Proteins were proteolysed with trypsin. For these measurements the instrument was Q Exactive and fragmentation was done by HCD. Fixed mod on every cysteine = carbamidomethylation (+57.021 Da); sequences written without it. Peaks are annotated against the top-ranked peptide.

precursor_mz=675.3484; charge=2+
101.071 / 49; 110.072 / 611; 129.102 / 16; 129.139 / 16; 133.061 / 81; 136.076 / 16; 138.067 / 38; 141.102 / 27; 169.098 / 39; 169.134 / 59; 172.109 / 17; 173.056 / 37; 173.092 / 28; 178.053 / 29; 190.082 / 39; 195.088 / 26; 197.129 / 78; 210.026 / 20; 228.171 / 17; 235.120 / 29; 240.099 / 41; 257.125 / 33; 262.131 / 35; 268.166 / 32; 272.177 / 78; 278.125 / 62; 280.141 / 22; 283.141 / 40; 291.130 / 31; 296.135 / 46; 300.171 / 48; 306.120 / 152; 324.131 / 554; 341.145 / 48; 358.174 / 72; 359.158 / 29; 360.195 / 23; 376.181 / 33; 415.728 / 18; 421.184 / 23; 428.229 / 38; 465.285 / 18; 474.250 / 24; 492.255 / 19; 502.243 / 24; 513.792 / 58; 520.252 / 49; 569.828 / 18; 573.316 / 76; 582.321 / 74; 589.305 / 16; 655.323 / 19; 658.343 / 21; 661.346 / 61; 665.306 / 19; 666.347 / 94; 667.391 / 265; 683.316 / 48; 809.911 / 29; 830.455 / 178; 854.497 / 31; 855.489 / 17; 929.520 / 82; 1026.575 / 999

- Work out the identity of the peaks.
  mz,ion
173.092,y2
667.391,y6
830.455,y7
415.728,y7++
929.520,y8
1026.575,y9
513.792,y9++
582.321,y10++
324.131,b3
421.184,b4
520.252,b5
683.316,b6
589.305,b10++
306.120,b3-H2O
502.243,b5-H2O
665.306,b6-H2O
296.135,a3
492.255,a5
655.323,a6
666.347,precursor-H2O++
169.134,int(PV-CO)
195.088,int(GH)
197.129,int(PV)
235.120,int(HP)
360.195,int(PVY)
101.071,imm Q
110.072,imm H
136.076,imm Y

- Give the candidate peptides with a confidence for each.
  #1 EGHPVYPQLRPG - high, 90%

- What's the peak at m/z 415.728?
  Peak m/z 415.728 -> y7++: the last 7 residues (YPQLRPG), charge 2+.

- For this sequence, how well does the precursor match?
  Compared with the calculated m/z (675.3517), the error amounts to -4.8 ppm.